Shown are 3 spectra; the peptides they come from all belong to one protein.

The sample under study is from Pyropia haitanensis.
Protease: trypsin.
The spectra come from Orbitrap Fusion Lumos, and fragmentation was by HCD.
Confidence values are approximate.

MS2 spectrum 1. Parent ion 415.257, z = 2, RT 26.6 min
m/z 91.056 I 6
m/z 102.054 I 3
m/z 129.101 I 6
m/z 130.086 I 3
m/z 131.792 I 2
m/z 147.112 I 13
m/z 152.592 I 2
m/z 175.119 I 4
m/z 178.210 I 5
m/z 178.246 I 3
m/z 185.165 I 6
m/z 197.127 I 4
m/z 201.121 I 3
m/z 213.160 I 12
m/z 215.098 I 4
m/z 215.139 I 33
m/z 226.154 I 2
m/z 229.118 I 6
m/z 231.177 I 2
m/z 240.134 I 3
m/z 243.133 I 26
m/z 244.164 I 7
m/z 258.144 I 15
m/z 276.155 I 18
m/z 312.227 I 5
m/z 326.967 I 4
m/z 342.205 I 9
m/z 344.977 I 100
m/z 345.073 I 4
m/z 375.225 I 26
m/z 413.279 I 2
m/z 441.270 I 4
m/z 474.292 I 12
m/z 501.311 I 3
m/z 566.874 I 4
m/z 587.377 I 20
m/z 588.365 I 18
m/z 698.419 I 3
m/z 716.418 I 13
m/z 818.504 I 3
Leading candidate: LELVVEK - 99%
Fragment assignments: 102.054 E immonium, 129.101 y1-H2O, 130.086 y1-NH3, 147.112 y1, 185.165 LV-CO internal, 213.160 LV internal, 215.139 a2, 229.118 VE internal, 243.133 b2, 258.144 y2-H2O, 276.155 y2, 312.227 LVV internal, 342.205 ELV internal, 375.225 y3, 441.270 ELVV internal, 474.292 y4, 587.377 y5, 716.418 y6

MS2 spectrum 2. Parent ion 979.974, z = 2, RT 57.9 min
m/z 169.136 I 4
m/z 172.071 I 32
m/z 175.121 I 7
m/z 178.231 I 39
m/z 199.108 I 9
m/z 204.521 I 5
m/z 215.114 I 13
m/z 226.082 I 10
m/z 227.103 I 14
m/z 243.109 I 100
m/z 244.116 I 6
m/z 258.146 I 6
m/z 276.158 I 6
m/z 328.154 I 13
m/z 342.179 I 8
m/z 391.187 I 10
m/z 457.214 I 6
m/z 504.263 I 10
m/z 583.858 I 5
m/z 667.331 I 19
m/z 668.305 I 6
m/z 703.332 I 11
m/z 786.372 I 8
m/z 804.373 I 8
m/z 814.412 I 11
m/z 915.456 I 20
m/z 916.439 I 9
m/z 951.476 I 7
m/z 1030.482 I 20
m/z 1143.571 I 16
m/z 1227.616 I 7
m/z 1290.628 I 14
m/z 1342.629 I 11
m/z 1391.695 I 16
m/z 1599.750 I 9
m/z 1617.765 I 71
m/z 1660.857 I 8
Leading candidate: NGAVPETFLDTFYLDEK - 99%
Fragment assignments: 172.071 b2, 199.108 PE-CO internal, 215.114 a3, 226.082 b3-NH3, 227.103 PE internal, 243.109 b3, 258.146 y2-H2O, 276.158 y2, 328.154 PET internal, 342.179 b4, 391.187 y3, 504.263 y4, 667.331 y5, 703.332 PETFLD internal, 814.412 y6, 915.456 y7, 1030.482 y8, 1143.571 y9, 1290.628 y10, 1391.695 y11, 1599.750 y13-H2O, 1617.765 y13

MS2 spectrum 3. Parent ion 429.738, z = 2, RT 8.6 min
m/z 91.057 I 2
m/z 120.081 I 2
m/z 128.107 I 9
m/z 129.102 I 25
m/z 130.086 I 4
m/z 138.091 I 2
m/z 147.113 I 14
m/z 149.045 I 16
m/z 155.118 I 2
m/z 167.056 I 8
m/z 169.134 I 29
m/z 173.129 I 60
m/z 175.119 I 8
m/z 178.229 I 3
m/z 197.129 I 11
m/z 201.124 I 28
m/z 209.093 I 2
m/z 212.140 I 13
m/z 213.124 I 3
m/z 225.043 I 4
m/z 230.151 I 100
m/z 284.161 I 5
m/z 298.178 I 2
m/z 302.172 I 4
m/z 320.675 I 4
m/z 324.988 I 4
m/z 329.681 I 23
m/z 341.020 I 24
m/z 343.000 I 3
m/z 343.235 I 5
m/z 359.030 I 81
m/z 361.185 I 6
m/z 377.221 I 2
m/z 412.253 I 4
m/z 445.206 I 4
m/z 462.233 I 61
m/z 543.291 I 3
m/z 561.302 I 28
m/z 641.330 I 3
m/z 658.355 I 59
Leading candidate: VTPVTGER - 98%
Fragment assignments: 169.134 PV-CO internal, 173.129 a2, 175.119 y1, 197.129 PV internal, 201.124 b2, 298.178 b3, 320.675 y6-H2O^2+, 329.681 y6^2+, 361.185 y3, 445.206 y4-NH3, 462.233 y4, 543.291 y5-H2O, 561.302 y5, 641.330 y6-NH3, 658.355 y6

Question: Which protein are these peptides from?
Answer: Uncharacterized protein (I4F81_010131, A0ACC3CCB2, Pyropia yezoensis).

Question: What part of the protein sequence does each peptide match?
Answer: VTPVTGER (194-201), LELVVEK (202-208), NGAVPETFLDTFYLDEK (240-256).

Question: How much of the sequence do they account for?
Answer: 32/273 residues (12%).